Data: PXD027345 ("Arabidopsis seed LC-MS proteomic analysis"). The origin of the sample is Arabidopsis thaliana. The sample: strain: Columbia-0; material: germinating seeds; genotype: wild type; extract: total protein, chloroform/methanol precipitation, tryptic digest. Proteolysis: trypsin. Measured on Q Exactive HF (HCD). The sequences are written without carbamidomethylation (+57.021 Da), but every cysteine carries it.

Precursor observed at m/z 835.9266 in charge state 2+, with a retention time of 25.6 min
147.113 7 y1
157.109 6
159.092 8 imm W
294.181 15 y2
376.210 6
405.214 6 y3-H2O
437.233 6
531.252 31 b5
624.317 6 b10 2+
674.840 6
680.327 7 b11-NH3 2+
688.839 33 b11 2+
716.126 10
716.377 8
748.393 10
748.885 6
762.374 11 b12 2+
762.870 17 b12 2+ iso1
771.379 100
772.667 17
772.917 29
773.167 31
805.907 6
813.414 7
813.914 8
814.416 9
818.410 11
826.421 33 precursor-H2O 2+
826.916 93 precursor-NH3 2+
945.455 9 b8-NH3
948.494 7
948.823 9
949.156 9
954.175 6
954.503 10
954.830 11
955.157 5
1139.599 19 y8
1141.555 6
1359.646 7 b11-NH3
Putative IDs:
1. RATSN(deam)RFQWVEFK via the M+1 peak - low, 40%
2. something unlisted - low, 60%